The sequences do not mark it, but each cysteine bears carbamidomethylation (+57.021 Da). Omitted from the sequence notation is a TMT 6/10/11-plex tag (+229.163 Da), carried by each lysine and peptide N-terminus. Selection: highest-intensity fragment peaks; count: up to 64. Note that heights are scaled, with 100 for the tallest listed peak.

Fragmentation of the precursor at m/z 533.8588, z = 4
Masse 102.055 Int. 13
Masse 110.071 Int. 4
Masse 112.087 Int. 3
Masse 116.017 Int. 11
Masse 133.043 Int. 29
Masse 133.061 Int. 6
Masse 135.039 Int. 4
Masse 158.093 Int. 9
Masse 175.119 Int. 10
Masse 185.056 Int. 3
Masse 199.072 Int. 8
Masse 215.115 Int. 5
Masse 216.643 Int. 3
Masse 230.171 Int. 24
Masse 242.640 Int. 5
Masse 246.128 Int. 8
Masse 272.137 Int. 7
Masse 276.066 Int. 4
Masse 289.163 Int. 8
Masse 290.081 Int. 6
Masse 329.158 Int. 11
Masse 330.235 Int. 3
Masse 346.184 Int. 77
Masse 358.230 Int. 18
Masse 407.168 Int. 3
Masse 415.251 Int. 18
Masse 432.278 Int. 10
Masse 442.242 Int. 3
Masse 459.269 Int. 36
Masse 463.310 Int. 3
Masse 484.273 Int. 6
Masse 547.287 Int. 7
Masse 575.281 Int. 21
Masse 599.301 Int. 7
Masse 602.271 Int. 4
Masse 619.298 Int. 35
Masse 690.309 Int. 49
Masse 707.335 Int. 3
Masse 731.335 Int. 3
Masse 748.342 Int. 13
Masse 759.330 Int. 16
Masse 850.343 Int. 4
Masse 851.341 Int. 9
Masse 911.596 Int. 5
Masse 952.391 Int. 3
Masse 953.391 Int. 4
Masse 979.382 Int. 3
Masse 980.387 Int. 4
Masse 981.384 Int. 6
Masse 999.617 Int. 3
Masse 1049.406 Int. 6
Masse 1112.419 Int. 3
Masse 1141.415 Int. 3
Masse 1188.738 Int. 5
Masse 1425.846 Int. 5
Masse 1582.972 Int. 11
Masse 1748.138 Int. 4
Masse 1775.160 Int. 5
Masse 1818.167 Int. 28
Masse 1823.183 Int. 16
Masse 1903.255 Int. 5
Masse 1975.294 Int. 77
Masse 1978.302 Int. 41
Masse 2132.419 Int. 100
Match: KKPAKAESK 90%
Calculated mass: 2131.4067 Da
Bonds covered: 2 of 8
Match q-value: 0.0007
Protein match: Very long-chain specific acyl-CoA dehydrogenase, mitochondrial (ACADVL, P49748)
Organism: Homo sapiens
Measured neutral mass: 2131.406 Da
Order not shown by the fragments: K1-K2, P3-E7, S8-K9
Peaks accounted for:
  2132.419 precursor
  230.171 tag ion
  102.055 Imm-E
  1188.738 y(7)
  463.310 y(2)

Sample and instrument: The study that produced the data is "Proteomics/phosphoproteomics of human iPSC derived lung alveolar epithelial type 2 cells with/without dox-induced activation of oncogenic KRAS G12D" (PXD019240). The biological source of the sample is Homo sapiens. The sample: strain: iPSC line with NKX2-1 GFP and SFTPC tdTomato reporters; material: iPSC-derived alveolar epithelial type 2 cells; genotype: doxycycline-inducible KRAS G12D in AAVS1; extract: whole proteome; tmt mix: doxycycline vs vehicle. Enzymatic digestion was performed using trypsin. Recorded on Q Exactive HF-X. Multiply charged fragments may be listed at their singly charged m/z, since the data were charge-deconvoluted.